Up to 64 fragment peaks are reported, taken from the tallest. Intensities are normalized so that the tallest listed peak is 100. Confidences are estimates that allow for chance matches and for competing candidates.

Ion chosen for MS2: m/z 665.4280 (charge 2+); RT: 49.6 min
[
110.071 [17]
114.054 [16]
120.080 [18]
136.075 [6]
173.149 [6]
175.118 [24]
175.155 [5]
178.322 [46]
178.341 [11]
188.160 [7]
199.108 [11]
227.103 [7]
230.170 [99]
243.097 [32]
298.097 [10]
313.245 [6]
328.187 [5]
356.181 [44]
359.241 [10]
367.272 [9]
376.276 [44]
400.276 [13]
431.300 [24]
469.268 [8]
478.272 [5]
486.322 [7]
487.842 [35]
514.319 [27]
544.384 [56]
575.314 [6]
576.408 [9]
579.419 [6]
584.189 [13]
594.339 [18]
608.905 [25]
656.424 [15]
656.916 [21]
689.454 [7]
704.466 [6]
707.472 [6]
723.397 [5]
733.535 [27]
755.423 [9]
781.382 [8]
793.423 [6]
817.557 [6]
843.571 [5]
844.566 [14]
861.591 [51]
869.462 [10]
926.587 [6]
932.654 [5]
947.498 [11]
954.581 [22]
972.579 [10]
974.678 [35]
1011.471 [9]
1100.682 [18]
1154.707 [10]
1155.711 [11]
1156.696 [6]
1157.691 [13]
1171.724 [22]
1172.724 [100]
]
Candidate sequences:
- (+42.01)-AELIQK(+229.16)K(+229.16)	moderate, 65%
- (+42.01)-AEILQK(+229.16)K(+229.16)	very low, 35%
I/L variants: identical fragment masses.
Fragment ions for the leading candidate:
[
110.071 [17] = ?
114.054 [16] = b1
120.080 [18] = ?
136.075 [6] = ?
173.149 [6] = ?
175.118 [24] = ?
175.155 [5] = ?
178.322 [46] = ?
178.341 [11] = ?
188.160 [7] = ?
199.108 [11] = ?
227.103 [7] = ?
230.170 [99] = whole tag
243.097 [32] = b2
298.097 [10] = ?
313.245 [6] = ?
328.187 [5] = a3
356.181 [44] = b3
359.241 [10] = ?
367.272 [9] = ?
376.276 [44] = y1
400.276 [13] = ?
431.300 [24] = ?
469.268 [8] = b4
478.272 [5] = ?
486.322 [7] = ?
487.842 [35] = y4(2+)
514.319 [27] = ?
544.384 [56] = y5(2+)
575.314 [6] = ?
576.408 [9] = ?
579.419 [6] = ?
584.189 [13] = ?
594.339 [18] = ?
608.905 [25] = y6(2+)
656.424 [15] = p-H2O(2+)
656.916 [21] = p-NH3(2+)
689.454 [7] = ?
704.466 [6] = ?
707.472 [6] = ?
723.397 [5] = ?
733.535 [27] = y2
755.423 [9] = ?
781.382 [8] = ?
793.423 [6] = ?
817.557 [6] = ?
843.571 [5] = ?
844.566 [14] = y3-NH3
861.591 [51] = y3
869.462 [10] = ?
926.587 [6] = a6
932.654 [5] = ?
947.498 [11] = ?
954.581 [22] = b6
972.579 [10] = ?
974.678 [35] = y4
1011.471 [9] = ?
1100.682 [18] = ?
1154.707 [10] = ?
1155.711 [11] = ?
1156.696 [6] = ?
1157.691 [13] = ?
1171.724 [22] = ?
1172.724 [100] = ?
]

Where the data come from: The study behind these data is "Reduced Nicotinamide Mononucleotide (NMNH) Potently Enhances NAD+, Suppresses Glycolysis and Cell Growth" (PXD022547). Material from Homo sapiens was analysed. Proteins extracted in 8 M urea, reduced, alkylated, trypsin digested 14 h, TMT sixplex labelled, pooled, desalted, HPLC fractionated; nano-LC-MS/MS on Orbitrap Fusion Lumos in data-dependent acquisition. Sample details: material: cultured cells. The sample was digested using trypsin. Measured on Orbitrap Fusion Lumos (HCD).